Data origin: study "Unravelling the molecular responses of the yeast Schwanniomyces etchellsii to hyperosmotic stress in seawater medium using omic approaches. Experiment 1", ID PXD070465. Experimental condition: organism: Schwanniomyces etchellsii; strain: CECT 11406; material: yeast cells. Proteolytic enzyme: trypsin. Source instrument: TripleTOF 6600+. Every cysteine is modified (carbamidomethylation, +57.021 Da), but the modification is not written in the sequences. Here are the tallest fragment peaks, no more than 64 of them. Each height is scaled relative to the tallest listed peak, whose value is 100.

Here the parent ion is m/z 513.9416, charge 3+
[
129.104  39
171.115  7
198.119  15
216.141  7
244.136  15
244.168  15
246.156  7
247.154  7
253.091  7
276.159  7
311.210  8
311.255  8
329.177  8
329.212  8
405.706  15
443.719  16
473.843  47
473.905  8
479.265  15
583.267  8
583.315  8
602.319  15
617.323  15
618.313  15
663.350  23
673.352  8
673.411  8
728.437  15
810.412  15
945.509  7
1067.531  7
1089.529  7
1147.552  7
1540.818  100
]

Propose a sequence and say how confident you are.
SKLEHTNLELEAR
Confidence: 99%

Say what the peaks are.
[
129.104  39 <?>
171.115  7 <?>
198.119  15 <?>
216.141  7 <?>
244.136  15 <?>
244.168  15 <?>
246.156  7 <y2+>
247.154  7 <?>
253.091  7 <?>
276.159  7 <?>
311.210  8 <b3-H2O+>
311.255  8 <?>
329.177  8 <?>
329.212  8 <b3+>
405.706  15 <b7++>
443.719  16 <?>
473.843  47 <?>
473.905  8 <?>
479.265  15 <?>
583.267  8 <?>
583.315  8 <b10++>
602.319  15 <?>
617.323  15 <y5+>
618.313  15 <?>
663.350  23 <?>
673.352  8 <?>
673.411  8 <?>
728.437  15 <?>
810.412  15 <b7+>
945.509  7 <y8+>
1067.531  7 <?>
1089.529  7 <?>
1147.552  7 <?>
1540.818  100 <?>
]

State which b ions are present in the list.
b3, b7 and b10.

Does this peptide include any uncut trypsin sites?
1 (after K2).